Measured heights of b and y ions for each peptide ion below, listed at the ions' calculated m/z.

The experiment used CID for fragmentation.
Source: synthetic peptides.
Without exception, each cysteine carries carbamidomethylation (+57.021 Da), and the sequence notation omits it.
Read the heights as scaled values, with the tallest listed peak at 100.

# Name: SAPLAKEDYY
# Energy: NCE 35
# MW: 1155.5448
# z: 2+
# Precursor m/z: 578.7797
[182.081,2%] [y1]
[345.145,1%] [y2]
[369.213,1%] [b4]
[440.250,2%] [b5]
[488.243,3%] [b9^2]
[499.745,100%] [y8^2]
[717.309,2%] [y5]
[788.346,3%] [y6]
[812.415,2%] [b8]
[975.478,8%] [b9]
[998.483,3%] [y8]

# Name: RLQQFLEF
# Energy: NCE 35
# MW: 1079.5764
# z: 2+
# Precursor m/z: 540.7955
[166.086,19%] [y1]
[270.192,1%] [b2]
[295.129,17%] [y2]
[337.193,3%] [b5^2]
[393.735,26%] [b6^2]
[398.251,5%] [b3]
[408.213,24%] [y3]
[458.256,100%] [b7^2]
[526.310,15%] [b4]
[555.281,4%] [y4]
[673.378,14%] [b5]
[683.340,4%] [y5]
[786.462,57%] [b6]
[811.398,1%] [y6]
[915.505,63%] [b7]

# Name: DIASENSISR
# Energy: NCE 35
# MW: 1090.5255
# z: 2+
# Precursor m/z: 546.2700
[175.119,6%] [y1]
[229.118,33%] [b2]
[262.151,25%] [y2]
[288.659,1%] [y5^2]
[300.155,18%] [b3]
[375.235,10%] [y3]
[387.187,7%] [b4]
[396.696,2%] [y7^2]
[432.215,43%] [y8^2]
[462.267,12%] [y4]
[488.757,3%] [y9^2]
[516.230,9%] [b5]
[576.310,25%] [y5]
[630.273,6%] [b6]
[705.353,19%] [y6]
[717.305,8%] [b7]
[792.385,53%] [y7]
[830.389,12%] [b8]
[863.422,100%] [y8]
[917.421,9%] [b9]

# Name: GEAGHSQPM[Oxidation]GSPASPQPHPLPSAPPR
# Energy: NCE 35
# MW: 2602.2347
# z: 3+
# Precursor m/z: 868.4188
[369.224,4%] [y3]
[440.262,1%] [y4]
[452.189,6%] [b5]
[534.801,11%] [y10^2]
[539.221,6%] [b6]
[598.830,3%] [y11^2]
[624.346,16%] [y6]
[647.357,15%] [y12^2]
[655.775,3%] [b14^2]
[667.279,22%] [b7]
[690.873,10%] [y13^2]
[704.302,2%] [b15^2]
[737.430,3%] [y7]
[764.332,5%] [b8]
[768.331,1%] [b16^2]
[774.918,26%] [y15^2]
[818.434,2%] [y16^2]
[834.483,47%] [y8]
[846.944,100%] [y17^2]
[885.387,4%] [b18^2]
[911.368,2%] [b9]
[920.462,2%] [y18^2]
[968.989,76%] [y19^2]
[971.542,5%] [y9]
[990.455,8%] [b20^2]
[1033.018,5%] [y20^2]
[1038.981,2%] [b21^2]
[1055.421,7%] [b11]
[1068.595,18%] [y10]
[1076.534,23%] [y21^2]
[1082.497,1%] [b22^2]
[1118.016,8%] [b23^2]
[1173.574,1%] [y23^2]
[1196.653,2%] [y11]
[1215.069,4%] [b25^2]
[1223.511,4%] [b13]
[1293.706,10%] [y12]
[1310.543,8%] [b14]
[1380.738,1%] [y13]
[1535.654,5%] [b16]

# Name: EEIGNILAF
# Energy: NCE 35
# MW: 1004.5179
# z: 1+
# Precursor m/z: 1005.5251
[372.177,5%] [b3]
[429.198,1%] [b4]
[463.292,4%] [y4]
[543.241,6%] [b5]
[577.334,8%] [y5]
[634.356,2%] [y6]
[656.325,34%] [b6]
[747.440,9%] [y7]
[769.409,40%] [b7]
[840.446,100%] [b8]
[876.483,2%] [y8]

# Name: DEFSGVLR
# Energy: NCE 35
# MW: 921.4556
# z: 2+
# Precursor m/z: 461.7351
[175.119,4%] [y1]
[245.077,65%] [b2]
[288.203,14%] [y2]
[339.700,7%] [y6^2]
[387.271,5%] [y3]
[392.145,23%] [b3]
[404.222,8%] [y7^2]
[444.293,39%] [y4]
[479.177,13%] [b4]
[531.325,58%] [y5]
[536.199,2%] [b5]
[635.267,6%] [b6]
[678.393,100%] [y6]
[748.351,4%] [b7]

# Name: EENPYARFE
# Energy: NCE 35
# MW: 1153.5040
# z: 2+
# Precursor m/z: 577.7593
[259.092,13%] [b2]
[261.637,7%] [y4^2]
[295.129,37%] [y2]
[373.135,22%] [b3]
[391.695,61%] [y6^2]
[430.698,7%] [b7^2]
[448.717,48%] [y7^2]
[451.230,100%] [y3]
[470.188,14%] [b4]
[504.233,17%] [b8^2]
[513.238,7%] [y8^2]
[522.267,62%] [y4]
[633.251,5%] [b5]
[685.330,21%] [y5]
[704.289,8%] [b6]
[782.383,95%] [y6]
[860.390,9%] [b7]
[896.426,31%] [y7]
[1007.458,3%] [b8]

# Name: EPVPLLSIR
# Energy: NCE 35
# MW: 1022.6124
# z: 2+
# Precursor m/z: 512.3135
[175.119,6%] [y1]
[288.203,11%] [y2]
[326.171,2%] [b3]
[349.732,100%] [y6^2]
[375.235,64%] [y3]
[399.266,22%] [y7^2]
[488.319,35%] [y4]
[601.403,2%] [y5]
[698.456,72%] [y6]
[797.524,2%] [y7]

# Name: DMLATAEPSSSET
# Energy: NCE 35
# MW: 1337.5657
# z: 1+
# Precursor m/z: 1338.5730
[603.281,2%] [b6]
[607.257,100%] [y6]
[732.323,18%] [b7]
[736.300,16%] [y7]
[807.337,6%] [y8]
[829.376,2%] [b8]
[908.384,12%] [y9]
[916.408,3%] [b9]
[979.421,10%] [y10]
[1003.440,12%] [b10]
[1090.472,12%] [b11]
[1092.505,7%] [y11]
[1219.515,28%] [b12]
[1223.546,9%] [y12]

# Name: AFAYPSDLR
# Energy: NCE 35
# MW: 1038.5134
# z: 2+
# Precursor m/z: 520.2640
[219.113,17%] [b2]
[288.203,5%] [y2]
[290.150,19%] [b3]
[294.161,2%] [y5^2]
[375.693,2%] [y6^2]
[411.211,3%] [y7^2]
[453.213,43%] [b4]
[484.745,2%] [y8^2]
[490.262,3%] [y4]
[550.266,1%] [b5]
[587.315,100%] [y5]
[750.378,28%] [y6]
[752.325,5%] [b7]
[821.415,48%] [y7]

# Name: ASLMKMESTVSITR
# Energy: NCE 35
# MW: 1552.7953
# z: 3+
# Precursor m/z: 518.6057
[175.119,3%] [y1]
[238.645,3%] [y4^2]
[272.160,2%] [b3]
[276.167,9%] [y2]
[288.179,6%] [y5^2]
[331.672,2%] [b6^2]
[338.703,3%] [y6^2]
[382.219,5%] [y7^2]
[389.251,21%] [y3]
[396.193,3%] [b7^2]
[403.201,5%] [b4]
[439.709,5%] [b8^2]
[476.283,100%] [y4]
[490.233,20%] [b9^2]
[512.261,36%] [y9^2]
[531.296,44%] [b5]
[539.767,27%] [b10^2]
[575.351,17%] [y5]
[576.308,8%] [y10^2]
[583.283,21%] [b11^2]
[639.825,5%] [b12^2]
[641.828,18%] [y11^2]
[662.336,5%] [b6]
[676.399,12%] [y6]
[690.349,8%] [b13^2]
[698.370,23%] [y12^2]
[741.886,3%] [y13^2]
[763.431,2%] [y7]
[791.379,3%] [b7]
[878.411,3%] [b8]
[979.459,8%] [b9]

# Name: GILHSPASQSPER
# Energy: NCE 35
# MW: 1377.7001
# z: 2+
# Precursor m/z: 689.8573
[284.197,1%] [b3]
[338.692,2%] [b7^2]
[401.214,4%] [y3]
[421.256,17%] [b4]
[479.733,2%] [y9^2]
[488.246,6%] [y4]
[489.754,2%] [b10^2]
[508.288,37%] [b5]
[538.280,1%] [b11^2]
[548.263,31%] [y10^2]
[602.801,1%] [b12^2]
[605.341,16%] [b6]
[616.305,4%] [y5]
[661.347,9%] [y12^2]
[676.378,2%] [b7]
[703.337,4%] [y6]
[763.410,1%] [b8]
[774.374,3%] [y7]
[871.427,100%] [y8]
[891.468,3%] [b9]
[958.459,69%] [y9]
[978.500,3%] [b10]
[1095.518,13%] [y10]
[1204.596,4%] [b12]
[1208.602,1%] [y11]

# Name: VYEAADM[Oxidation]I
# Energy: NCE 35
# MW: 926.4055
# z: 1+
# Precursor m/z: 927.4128
[263.139,6%] [b2]
[279.137,8%] [y2]
[392.182,23%] [b3]
[394.164,14%] [y3]
[463.219,3%] [b4]
[465.201,8%] [y4]
[534.256,18%] [b5]
[536.238,39%] [y5]
[649.283,100%] [b6]
[665.281,68%] [y6]
[796.318,54%] [b7]
[828.344,6%] [y7]

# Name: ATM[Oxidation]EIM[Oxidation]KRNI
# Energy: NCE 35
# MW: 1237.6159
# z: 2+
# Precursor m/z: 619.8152
[402.246,67%] [y3]
[449.170,39%] [b4]
[497.246,56%] [b8^2]
[530.341,50%] [y4]
[533.773,100%] [y8^2]
[554.268,83%] [b9^2]
[562.254,28%] [b5]
[584.297,39%] [y9^2]
[677.376,56%] [y5]
[709.290,17%] [b6]
[790.460,39%] [y6]
[837.384,6%] [b7]
[919.503,22%] [y7]
[1066.538,6%] [y8]